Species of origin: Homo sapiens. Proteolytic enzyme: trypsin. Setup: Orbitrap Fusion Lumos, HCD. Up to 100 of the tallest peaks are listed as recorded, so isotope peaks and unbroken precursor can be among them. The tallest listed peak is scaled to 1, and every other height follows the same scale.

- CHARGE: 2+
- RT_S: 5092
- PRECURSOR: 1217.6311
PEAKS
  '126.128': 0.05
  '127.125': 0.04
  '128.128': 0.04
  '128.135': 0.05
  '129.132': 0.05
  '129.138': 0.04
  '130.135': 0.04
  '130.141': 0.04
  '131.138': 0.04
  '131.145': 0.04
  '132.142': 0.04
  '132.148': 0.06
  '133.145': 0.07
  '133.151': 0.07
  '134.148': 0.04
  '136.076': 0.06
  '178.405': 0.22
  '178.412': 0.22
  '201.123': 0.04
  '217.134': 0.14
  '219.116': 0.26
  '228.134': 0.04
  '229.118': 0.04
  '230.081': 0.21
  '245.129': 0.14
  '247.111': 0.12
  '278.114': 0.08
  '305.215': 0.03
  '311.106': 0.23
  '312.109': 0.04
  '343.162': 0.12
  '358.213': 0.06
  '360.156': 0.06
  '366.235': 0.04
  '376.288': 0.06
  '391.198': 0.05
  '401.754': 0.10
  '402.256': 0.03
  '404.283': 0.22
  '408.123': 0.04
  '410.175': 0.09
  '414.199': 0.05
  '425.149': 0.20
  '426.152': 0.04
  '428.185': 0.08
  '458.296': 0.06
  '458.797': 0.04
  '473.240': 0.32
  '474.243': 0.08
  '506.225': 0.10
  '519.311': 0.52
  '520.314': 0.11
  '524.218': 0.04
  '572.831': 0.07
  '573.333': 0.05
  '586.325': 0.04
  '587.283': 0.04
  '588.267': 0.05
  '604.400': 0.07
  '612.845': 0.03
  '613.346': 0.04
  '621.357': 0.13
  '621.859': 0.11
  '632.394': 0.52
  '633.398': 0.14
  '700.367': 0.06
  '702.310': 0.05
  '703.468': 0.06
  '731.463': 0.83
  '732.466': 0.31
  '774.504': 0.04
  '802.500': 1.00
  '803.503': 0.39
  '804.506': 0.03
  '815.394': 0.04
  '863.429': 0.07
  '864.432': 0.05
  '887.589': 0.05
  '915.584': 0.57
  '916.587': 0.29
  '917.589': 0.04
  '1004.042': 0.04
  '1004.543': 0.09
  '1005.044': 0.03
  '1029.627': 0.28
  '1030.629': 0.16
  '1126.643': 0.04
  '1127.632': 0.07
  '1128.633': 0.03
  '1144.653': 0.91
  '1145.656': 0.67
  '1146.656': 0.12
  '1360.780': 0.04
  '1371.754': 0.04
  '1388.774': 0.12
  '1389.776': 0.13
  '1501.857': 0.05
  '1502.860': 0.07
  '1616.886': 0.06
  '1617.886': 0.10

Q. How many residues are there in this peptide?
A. Residues: 18.

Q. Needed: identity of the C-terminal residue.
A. Tyrosine, i.e. Y.

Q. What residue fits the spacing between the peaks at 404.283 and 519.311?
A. Between the peaks lies a gap of 115.028, matching aspartate (D), for which the residue mass is 115.027.

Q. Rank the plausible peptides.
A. (tmtpro)-VDIVAINDPFIDLNYM(ox)VY (very strong, 99%)

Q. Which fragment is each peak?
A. tag reporter 126.128 | tag reporter 127.125 | tag reporter 128.128 | tag reporter 128.135 | tag reporter 129.132 | tag reporter 129.138 | tag reporter 130.135 | tag reporter 130.141 | tag reporter 131.138 | tag reporter 131.145 | tag reporter 132.142 | tag reporter 132.148 | tag reporter 133.145 | tag reporter 133.151 | tag reporter 134.148 | imm Y 136.076 | DI-28 internal 201.123 | PF-28 internal 217.134 | M(ox)V-28 internal 219.116 | IN internal 228.134 | DI internal 229.118 | PF internal 245.129 | M(ox)V internal 247.111 | NY internal 278.114 | intact tag 305.215 | YM(ox) internal 311.106 | YM(ox) internal iso1 312.109 | IND internal 343.162 | PFI internal 358.213 | DPF internal 360.156 | a1 376.288 | LNY internal 391.198 | b1 404.283 | y3-18 410.175 | AIND internal 414.199 | NYM(ox) internal 425.149 | NYM(ox) internal iso1 426.152 | y3 428.185 | DPFI internal 473.240 | DPFI internal iso1 474.243 | DLNY internal 506.225 | b2 519.311 | b2 iso1 520.314 | NYM(ox)V internal 524.218 | PFIDL internal 586.325 | a3 604.400 | b3 632.394 | b3 iso1 633.398 | PFIDLN internal 700.367 | a4 703.468 | b4 731.463 | b4 iso1 732.466 | a5 774.504 | b5 802.500 | b5 iso1 803.503 | b5 iso2 804.506 | a6 887.589 | b6 915.584 | b6 iso1 916.587 | b6 iso2 917.589 | b7 1029.627 | b7 iso1 1030.629 | b8-18 1126.643 | b8-17 1127.632 | b8-17 iso1 1128.633 | b8 1144.653 | b8 iso1 1145.656 | b8 iso2 1146.656 | a10 1360.780 | b10-17 1371.754 | b10 1388.774 | b10 iso1 1389.776 | b11 1501.857 | b11 iso1 1502.860 | b12 1616.886 | b12 iso1 1617.886

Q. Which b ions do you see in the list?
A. b1, b2, b3, b4, b5, b6, b7, b8, b10, b11 and b12.